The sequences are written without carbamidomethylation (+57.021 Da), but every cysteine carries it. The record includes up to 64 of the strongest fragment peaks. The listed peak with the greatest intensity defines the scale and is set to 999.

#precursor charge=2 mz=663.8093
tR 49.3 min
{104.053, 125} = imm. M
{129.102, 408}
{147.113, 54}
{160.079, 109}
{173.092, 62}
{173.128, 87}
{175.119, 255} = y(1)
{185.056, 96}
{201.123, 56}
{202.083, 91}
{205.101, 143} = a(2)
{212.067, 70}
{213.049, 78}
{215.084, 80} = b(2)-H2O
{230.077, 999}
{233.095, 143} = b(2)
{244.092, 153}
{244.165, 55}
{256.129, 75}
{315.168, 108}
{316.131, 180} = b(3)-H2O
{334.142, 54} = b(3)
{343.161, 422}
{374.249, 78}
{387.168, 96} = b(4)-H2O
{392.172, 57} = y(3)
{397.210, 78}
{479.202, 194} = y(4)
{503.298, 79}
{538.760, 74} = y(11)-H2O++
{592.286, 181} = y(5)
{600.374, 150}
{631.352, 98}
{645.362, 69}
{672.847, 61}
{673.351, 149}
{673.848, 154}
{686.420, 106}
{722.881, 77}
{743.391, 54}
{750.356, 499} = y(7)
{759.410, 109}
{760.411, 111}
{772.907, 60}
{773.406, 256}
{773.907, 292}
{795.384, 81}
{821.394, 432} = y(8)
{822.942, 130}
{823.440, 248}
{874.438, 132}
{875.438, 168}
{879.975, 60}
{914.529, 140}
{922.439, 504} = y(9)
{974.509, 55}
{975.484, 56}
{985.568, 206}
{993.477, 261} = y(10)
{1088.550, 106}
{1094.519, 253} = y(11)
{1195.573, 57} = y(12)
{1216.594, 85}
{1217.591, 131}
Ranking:
1. MTTATASAISGCR - confident
Modifications: only the fixed ones; Monoisotopic mass: 1325.6068 Da; From protein: Coenzyme A transferase (pRL90030, Q1M8K6); Observed mass: 1325.604 Da; Order taken from the database: S7-A8, G11-C12
Likely interfering peptide: DNLVTVKENVDQQEAKR/3 at m/z 662.68, with b(2) 230.08, b(3) 343.16, y(3) 374.25, y(5) 631.35, y(6) 759.41, y(7) 874.44, y(10) 1216.59

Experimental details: The digest was prepared with trypsin. Run on Orbitrap Exploris 480, fragmented with HCD.